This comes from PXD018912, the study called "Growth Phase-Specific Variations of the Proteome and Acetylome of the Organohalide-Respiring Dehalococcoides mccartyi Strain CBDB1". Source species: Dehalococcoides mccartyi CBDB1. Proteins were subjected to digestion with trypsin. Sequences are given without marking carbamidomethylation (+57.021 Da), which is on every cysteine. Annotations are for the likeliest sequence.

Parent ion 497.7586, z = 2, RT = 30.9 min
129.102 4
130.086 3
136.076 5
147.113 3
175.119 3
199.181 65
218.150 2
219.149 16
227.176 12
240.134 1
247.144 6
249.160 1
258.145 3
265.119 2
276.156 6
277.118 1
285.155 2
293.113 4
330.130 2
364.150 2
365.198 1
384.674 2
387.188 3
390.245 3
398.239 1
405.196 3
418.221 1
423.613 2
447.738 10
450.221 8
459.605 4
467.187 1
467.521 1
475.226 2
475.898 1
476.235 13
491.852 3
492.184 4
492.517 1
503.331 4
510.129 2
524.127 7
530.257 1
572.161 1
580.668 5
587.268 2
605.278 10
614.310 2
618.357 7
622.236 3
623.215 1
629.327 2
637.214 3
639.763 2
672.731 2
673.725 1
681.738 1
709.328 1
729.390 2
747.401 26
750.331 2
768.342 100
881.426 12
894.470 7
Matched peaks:
y1 147.113
y2 276.156
y3 405.196
y4 476.235
y5 605.278
y6 768.342
y6++ 384.674
y7 881.426
b2 227.176
y1-H2O 129.102
y1-NH3 130.086
y2-H2O 258.145
y3-H2O 387.188
y5-H2O 587.268
y6-H2O 750.331
a2 199.181
internal YE-CO 265.119
internal YE 293.113
internal EAE 330.130
internal YEA 364.150
imm Y 136.076
Peptide: LIYEAEEK
Reliability: 99%
Formula: C45H71N9O16 | Theoretical neutral mass: 993.5019 Da | Precursor error: +0.8 ppm | Matched intensity: 62% | Cleavages seen: 7 of 7 | From protein: Twitching mobility protein (pilT, A0A916NVR1) | Taxon: Dehalococcoides mccartyi | Residues whose order the peaks leave open: none